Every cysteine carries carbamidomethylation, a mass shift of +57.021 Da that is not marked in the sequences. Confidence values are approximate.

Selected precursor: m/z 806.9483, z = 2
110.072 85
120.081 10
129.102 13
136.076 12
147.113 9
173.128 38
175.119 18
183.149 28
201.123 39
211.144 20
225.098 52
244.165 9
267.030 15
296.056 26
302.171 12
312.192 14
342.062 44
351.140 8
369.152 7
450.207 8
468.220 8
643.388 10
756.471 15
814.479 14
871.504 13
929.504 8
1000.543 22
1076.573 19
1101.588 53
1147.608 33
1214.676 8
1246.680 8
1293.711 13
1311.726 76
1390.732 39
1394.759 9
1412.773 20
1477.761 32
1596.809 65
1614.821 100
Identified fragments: 1311.726 y11 | 1101.588 y9 | 201.123 b2 | 173.128 a2 | 1000.543 y8 | 1412.773 y12 | 175.119 y1 | 756.471 y6 | 312.192 internal TPL | 871.504 y7 | 1293.711 y11-H2O | 302.171 b3 | 643.388 y5 | 1394.759 y12-H2O | 1214.676 y10
Ranking:
  TVTPLTEDLQVQIR [99%]
Modifications: none | Formula: C70H121N19O24 | Theoretical neutral mass: 1611.8832 Da | Error: -0.7 ppm | Explained intensity: 35% | Cleavages seen: 9 of 13 | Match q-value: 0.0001

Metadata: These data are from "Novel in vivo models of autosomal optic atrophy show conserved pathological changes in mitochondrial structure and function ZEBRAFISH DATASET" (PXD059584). The sample originates from Danio rerio. Sample conditions: material: larval heads. enzyme=trypsin. The mass spectrometer was Q Exactive. Where isotope peaks gave a fragment's charge, it was converted to its singly charged m/z.